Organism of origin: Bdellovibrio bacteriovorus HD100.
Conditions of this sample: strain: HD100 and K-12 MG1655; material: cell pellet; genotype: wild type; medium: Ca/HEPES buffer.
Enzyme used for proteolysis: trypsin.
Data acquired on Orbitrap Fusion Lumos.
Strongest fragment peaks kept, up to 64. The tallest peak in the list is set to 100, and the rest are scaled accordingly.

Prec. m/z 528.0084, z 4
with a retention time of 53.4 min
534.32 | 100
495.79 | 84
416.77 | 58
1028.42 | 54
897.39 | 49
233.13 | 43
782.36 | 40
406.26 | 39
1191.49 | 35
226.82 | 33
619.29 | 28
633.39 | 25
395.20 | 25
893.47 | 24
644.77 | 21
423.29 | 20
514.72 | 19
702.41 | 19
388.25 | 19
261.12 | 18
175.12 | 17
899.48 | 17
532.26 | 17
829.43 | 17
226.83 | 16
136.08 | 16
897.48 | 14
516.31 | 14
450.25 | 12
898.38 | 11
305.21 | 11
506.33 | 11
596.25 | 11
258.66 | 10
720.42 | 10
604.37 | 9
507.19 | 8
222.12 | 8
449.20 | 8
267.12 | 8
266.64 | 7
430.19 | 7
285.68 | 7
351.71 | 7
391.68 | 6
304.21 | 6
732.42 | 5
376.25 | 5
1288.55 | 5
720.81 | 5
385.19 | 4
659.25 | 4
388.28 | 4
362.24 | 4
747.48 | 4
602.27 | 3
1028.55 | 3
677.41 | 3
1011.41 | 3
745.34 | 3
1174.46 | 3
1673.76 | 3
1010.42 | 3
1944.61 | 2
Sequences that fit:
* (tmtpro)-TQVSTPYMDYSHGYR | 99%
Formula: C87[13C]7H138N22[15N]2O29S
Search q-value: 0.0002
Taxon: Bdellovibrio bacteriovorus
Residues the ladder does not order: G13-Y14
Fragment assignments: 136.08 [immonium Y] | 175.12 [y1+] | 233.13 [internal PY-CO] | 261.12 [internal PY] | 266.64 [y4++] | 305.21 [tag ion] | 391.68 [y6++] | 395.20 [y3+] | 406.26 [b1+] | 430.19 [y10+++] | 449.20 [y7++] | 506.33 [a2+] | 507.19 [internal PYMD] | 514.72 [y8++] | 516.31 [b2-H2O+] | 532.26 [y4+] | 534.32 [b2+] | 596.25 [y9++] | 602.27 [y5-NH3+] | 619.29 [y5+] | 633.39 [b3+] | 644.77 [y10++] | 702.41 [b4-H2O+] | 720.42 [b4+] | 782.36 [y6+] | 897.39 [y7+] | 1010.42 [y8-H2O+] | 1011.41 [y8-NH3+] | 1028.42 [y8+] | 1174.46 [y9-NH3+] | 1191.49 [y9+] | 1288.55 [y10+]